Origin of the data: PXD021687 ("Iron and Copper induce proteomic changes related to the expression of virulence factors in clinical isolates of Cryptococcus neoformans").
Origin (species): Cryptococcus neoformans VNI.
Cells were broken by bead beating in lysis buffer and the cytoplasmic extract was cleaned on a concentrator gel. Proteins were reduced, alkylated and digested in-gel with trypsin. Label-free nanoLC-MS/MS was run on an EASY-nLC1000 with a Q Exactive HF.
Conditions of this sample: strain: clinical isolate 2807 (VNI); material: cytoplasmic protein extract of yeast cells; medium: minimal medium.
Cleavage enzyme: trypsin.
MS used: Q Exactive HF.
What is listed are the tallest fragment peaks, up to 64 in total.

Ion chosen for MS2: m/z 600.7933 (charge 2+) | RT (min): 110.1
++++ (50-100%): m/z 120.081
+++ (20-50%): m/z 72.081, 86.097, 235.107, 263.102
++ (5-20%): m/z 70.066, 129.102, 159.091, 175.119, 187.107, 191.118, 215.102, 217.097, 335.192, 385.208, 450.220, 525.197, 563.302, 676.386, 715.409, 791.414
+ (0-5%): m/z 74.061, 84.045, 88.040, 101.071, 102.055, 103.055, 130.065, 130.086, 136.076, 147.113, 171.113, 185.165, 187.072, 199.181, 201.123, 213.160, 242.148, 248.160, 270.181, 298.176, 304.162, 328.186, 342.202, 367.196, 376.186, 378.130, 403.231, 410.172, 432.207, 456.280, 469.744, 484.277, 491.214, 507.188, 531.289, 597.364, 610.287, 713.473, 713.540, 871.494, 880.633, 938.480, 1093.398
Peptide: FDFDILDSTK
Probability correct: 99%
PTMs: none; Chemical formula: C55H81N11O19; Intensity explained: 64%; Backbone bonds with an ion: 8 of 9; Species: Cryptococcus neoformans; Order not shown by the fragments: F1-D2
Fragment ions: 74.061 = T immonium; 86.097 = L/I immonium; 88.040 = D immonium; 120.081 = F immonium; 129.102 = y1-H2O+; 130.086 = y1-NH3+; 147.113 = y1+; 235.107 = a2+; 248.160 = y2+; 263.102 = b2+; 335.192 = y3+; 342.202 = internal DIL; 376.186 = internal FDI; 378.130 = internal DFD; 410.172 = b3+; 432.207 = y4-H2O+; 450.220 = y4+; 469.744 = y8++; 491.214 = internal DFDI; 507.188 = b4-H2O+; 525.197 = b4+; 563.302 = y5+; 676.386 = y6+; 791.414 = y7+; 938.480 = y8+